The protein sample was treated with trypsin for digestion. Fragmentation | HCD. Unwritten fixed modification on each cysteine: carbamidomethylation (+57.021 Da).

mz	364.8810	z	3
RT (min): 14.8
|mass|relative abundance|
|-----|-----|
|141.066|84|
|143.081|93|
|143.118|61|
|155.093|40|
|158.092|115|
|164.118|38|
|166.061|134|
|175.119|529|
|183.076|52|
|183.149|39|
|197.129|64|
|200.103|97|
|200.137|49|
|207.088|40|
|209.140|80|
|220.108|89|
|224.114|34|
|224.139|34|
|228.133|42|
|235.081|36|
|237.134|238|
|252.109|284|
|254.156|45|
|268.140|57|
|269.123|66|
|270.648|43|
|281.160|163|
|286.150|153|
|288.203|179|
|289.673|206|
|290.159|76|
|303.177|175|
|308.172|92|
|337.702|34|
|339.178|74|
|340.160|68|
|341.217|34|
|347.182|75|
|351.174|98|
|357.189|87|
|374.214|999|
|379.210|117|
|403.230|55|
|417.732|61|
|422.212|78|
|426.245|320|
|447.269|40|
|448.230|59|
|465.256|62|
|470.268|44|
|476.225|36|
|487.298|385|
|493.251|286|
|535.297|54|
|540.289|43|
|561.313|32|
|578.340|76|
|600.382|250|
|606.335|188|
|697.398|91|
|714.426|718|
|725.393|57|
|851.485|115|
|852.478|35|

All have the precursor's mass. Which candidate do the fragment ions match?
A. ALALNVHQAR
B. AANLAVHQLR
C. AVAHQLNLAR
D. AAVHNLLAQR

D. Match counts for b and y ions: 2 for A, 3 for B, 5 for C and 12 for D.

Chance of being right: 99%
Assignments: 143.08 = b_2, 158.09 = y_1-NH3, 175.12 = y_1, 200.10 = AQ internal, 209.14 = VH-CO internal, 224.11 = HN-CO internal, 224.14 = b_3-H2O, 228.13 = NL internal, 237.13 = VH internal, 252.11 = HN internal, 286.15 = y_2-NH3, 303.18 = y_2, 308.17 = AVH internal, 341.22 = NLL internal, 357.19 = y_3-NH3, 374.21 = y_3, 379.21 = b_4, 417.73 = y_7-NH3 2+, 422.21 = AVHN internal, 426.25 = y_7 2+, 465.26 = a_5, 470.27 = y_4-NH3, 476.23 = b_5-NH3, 487.30 = y_4, 493.25 = b_5, 578.34 = a_6, 600.38 = y_5, 606.34 = b_6, 697.40 = y_6-NH3, 714.43 = y_6, 851.49 = y_7